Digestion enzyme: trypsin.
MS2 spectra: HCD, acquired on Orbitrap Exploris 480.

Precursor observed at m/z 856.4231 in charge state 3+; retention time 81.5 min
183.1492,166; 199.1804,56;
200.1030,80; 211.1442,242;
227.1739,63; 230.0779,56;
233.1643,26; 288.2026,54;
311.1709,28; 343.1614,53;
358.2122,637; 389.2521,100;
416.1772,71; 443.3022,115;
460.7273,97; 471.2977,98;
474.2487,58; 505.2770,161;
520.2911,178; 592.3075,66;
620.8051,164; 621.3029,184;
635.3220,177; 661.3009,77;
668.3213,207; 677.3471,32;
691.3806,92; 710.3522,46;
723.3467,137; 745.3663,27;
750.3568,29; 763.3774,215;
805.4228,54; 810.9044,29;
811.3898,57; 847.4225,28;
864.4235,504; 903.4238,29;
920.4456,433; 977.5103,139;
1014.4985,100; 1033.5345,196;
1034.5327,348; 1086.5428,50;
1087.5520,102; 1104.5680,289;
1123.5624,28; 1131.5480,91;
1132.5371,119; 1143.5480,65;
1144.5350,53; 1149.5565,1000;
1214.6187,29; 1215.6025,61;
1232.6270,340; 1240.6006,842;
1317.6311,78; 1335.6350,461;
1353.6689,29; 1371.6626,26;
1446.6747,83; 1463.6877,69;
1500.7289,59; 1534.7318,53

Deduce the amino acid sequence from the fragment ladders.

Converting the precursor at m/z 856.4231 (3+) to neutral mass gives 2566.247 Da.

y series, C-terminal residue first, counted from water plus a proton (19.018):
y2 288.2026: +269.1848 = a gap, perhaps L/I + R
y3 389.2521: +101.0495 = T
y4 520.2911: +131.0390 = M
y5 635.3220: +115.0309 = D
y6 763.3774: +128.0554 = Q
y7 864.4235: +101.0461 = T
y8 977.5103: +113.0868 = L/I
y9 1034.5327: +57.0224 = G
y10 1149.5565: +115.0238 = possibly D
y11 1335.6350: +186.0785 = W
y12 1463.6877: +128.0527 = Q
y13 1534.7318: +71.0441 = A
Delta (MH+ - last y): 1032.52 = a stretch of undetermined residues

The b-ion series, read from the N-terminus, with a start of 1.007 (one proton):
b? 505.2770: +504.2697 = a stretch of undetermined residues
b? 592.3075: +87.0305 = S
b? 691.3806: +99.0731 = V
b? 805.4228: +114.0422 = N
b? 920.4456: +115.0228 = D
b? 1033.5345: +113.0889 = L/I
b? 1104.5680: +71.0335 = A
b? 1232.6270: +128.0590 = Q

The steps fix [gap 504.2697]SVNDLAQW[gap 115.0238]GLTQDMT[gap 269.1848], where a mass stands for residues that they leave open. I and L are not distinguished.

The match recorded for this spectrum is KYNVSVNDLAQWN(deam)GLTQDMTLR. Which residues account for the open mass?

KYNV accounts for the 504.2697 gap (calc. 504.270).
N(deam) accounts for the 115.0238 gap (calc. 115.027).
LR accounts for the 269.1848 gap (calc. 269.185).
Calculated mass 2566.249 Da; observed 2566.247 Da.

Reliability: firm, 99%
Assignments:
- int. AQ, 200.1030
- int. ND, 230.0779
- y(2), 288.2026
- int. NDL, 343.1614
- y(3), 389.2521
- int. SVND, 416.1772
- b(8)²⁺, 460.7273
- b(4), 505.2770
- y(4), 520.2911
- b(5), 592.3075
- y(5), 635.3220
- y(11)²⁺, 668.3213
- b(6), 691.3806
- y(12)-H2O²⁺, 723.3467
- y(6)-H2O, 745.3663
- y(6), 763.3774
- b(7), 805.4228
- y(7), 864.4235
- b(8)-NH3, 903.4238
- b(8), 920.4456
- y(8), 977.5103
- b(9), 1033.5345
- y(9), 1034.5327
- b(10)-NH3, 1087.5520
- b(10), 1104.5680
- y(10)-H2O, 1131.5480
- y(10)-NH3, 1132.5371
- y(10), 1149.5565
- b(11)-H2O, 1214.6187
- b(11)-NH3, 1215.6025
- b(11), 1232.6270
- y(11)-H2O, 1317.6311
- y(11), 1335.6350
- y(12)-NH3, 1446.6747
- y(12), 1463.6877
- y(13), 1534.7318